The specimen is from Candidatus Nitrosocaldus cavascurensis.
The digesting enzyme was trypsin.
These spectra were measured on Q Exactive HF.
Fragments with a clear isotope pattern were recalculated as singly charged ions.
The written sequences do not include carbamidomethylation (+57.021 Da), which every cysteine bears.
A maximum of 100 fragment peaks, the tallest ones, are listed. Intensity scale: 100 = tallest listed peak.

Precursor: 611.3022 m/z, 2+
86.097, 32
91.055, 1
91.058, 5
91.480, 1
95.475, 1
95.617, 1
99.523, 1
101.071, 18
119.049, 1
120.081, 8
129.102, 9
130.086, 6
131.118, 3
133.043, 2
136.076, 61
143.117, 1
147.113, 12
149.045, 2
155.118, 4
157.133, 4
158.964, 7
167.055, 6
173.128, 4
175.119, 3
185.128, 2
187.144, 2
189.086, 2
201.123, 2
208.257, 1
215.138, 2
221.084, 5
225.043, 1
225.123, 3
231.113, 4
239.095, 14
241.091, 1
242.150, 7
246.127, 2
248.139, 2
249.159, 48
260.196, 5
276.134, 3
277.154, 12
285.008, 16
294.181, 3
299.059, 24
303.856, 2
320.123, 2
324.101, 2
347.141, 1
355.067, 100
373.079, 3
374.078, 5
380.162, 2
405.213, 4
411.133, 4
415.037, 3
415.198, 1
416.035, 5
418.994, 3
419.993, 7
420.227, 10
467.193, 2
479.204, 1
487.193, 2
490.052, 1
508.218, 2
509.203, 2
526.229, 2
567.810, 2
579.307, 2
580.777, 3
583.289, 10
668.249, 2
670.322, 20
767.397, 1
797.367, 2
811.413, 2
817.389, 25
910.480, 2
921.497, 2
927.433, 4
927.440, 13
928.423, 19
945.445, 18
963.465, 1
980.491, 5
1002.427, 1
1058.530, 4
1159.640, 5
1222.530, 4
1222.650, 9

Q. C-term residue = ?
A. Lysine (K)

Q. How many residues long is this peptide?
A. 9 amino acid residues.

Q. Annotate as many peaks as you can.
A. [(86.097, "imm(L/I)"), (101.071, "imm(Q)"), (120.081, "imm(F)"), (129.102, "y_1-H2O"), (130.086, "y_1-NH3"), (133.043, "imm(C(cam))"), (136.076, "imm(Y)"), (147.113, "y_1"), (242.150, "int(LQ)"), (248.139, "int(QF-CO)"), (249.159, "a_2"), (260.196, "y_2"), (276.134, "int(QF)"), (277.154, "b_2"), (324.101, "int(YC)"), (405.213, "b_3"), (411.133, "int(SYC)"), (420.227, "y_3"), (526.229, "int(QFSY)"), (583.289, "y_4"), (670.322, "y_5"), (817.389, "y_6"), (927.440, "y_7-H2O"), (928.423, "y_7-NH3"), (945.445, "y_7"), (1058.530, "y_8")]

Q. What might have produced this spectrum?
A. YLQFSYCIK
Confidence: 99%
Close rivals: none

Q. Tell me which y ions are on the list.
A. y1, y2, y3, y4, y5, y6, y7 and y8.

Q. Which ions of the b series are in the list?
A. b2 and b3.